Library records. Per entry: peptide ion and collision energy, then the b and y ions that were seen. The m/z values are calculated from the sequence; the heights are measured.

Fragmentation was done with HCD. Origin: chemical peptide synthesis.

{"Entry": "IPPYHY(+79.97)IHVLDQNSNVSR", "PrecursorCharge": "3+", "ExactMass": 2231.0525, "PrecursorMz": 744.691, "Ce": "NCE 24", "Mz": [175.119, 211.144, 551.250, 600.784, 634.821, 657.326, 714.839, 804.396, 812.878, 881.407, 919.423, 962.939, 1011.465, 1032.507, 1059.991, 1131.575], "rel_int": [378, 2265, 1132, 1510, 378, 943, 755, 755, 189, 566, 943, 755, 9999, 943, 566, 378], "annotation": ["y1", "b2", "b8^2", "b9^2", "y11^2", "b10^2", "b11^2", "y7", "y13^2", "y14^2", "y8", "y15^2", "y16^2", "y9", "y17^2", "y10"]}

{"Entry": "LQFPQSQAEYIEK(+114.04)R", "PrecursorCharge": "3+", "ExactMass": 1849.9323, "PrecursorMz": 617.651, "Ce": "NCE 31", "Mz": [175.119, 242.150, 330.195, 389.218, 411.727, 417.257, 486.271, 546.299, 614.330, 619.312, 659.383, 683.341, 701.362, 731.868, 805.402, 822.447, 829.420, 900.457, 951.489, 1022.527, 1029.500, 1150.585, 1237.617, 1365.676], "rel_int": [1000, 8900, 300, 1999, 500, 2500, 300, 5497, 600, 400, 5000, 700, 400, 9999, 8398, 6098, 500, 700, 3300, 3501, 900, 800, 2500, 600], "annotation": ["y1", "b2", "y4^2", "b3", "y5^2", "y2", "b4", "y3", "b5", "y9^2", "y4", "y10^2", "b6", "y11^2", "y12^2", "y5", "b7", "b8", "y6", "y7", "b9", "y8", "y9", "y10"]}

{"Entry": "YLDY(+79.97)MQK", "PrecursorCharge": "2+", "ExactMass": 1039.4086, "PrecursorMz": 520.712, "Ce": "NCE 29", "Mz": [147.113, 275.171, 277.155, 392.182, 406.212, 439.180, 635.211, 649.242, 764.268, 877.353], "rel_int": [400, 400, 1000, 200, 500, 600, 200, 1400, 9999, 3899], "annotation": ["y1", "y2", "b2", "b3", "y3", "y6^2", "b4", "y4", "y5", "y6"]}

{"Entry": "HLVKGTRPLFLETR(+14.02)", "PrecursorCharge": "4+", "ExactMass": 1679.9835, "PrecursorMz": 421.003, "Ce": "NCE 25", "Mz": [189.135, 210.116, 239.660, 251.150, 266.658, 290.182, 334.878, 350.219, 383.901, 396.746, 419.225, 421.596, 444.598, 445.261, 477.621, 478.314, 501.814, 515.315, 523.311, 532.309, 573.835, 575.348, 602.346, 631.890, 666.393, 679.377], "rel_int": [500, 100, 200, 3701, 700, 3798, 900, 1500, 1899, 200, 7900, 300, 400, 100, 100, 200, 4599, 700, 200, 3601, 800, 9999, 6201, 1200, 500, 200], "annotation": ["y1", "y3^2", "b4^2", "b2", "y4^2", "y2", "b9^3", "b3", "b10^3", "b7^2", "y3", "b11^3", "y11^3", "y7^2", "y12^3", "b4", "b9^2", "y13^3", "y8^2", "y4", "y9^2", "b10^2", "y10^2", "b11^2", "y11^2", "y5"]}

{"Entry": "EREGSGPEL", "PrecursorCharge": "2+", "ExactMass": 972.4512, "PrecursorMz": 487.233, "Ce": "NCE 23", "Mz": [132.102, 286.151, 308.638, 357.164, 358.197, 415.219, 421.686, 472.215, 559.247, 616.269, 688.315, 842.364], "rel_int": [4099, 400, 200, 1899, 1500, 700, 4399, 300, 1400, 5698, 300, 9999], "annotation": ["y1", "b2", "b6^2", "b7^2", "y3", "y4", "b8^2", "b4", "b5", "b6", "y7", "b8"]}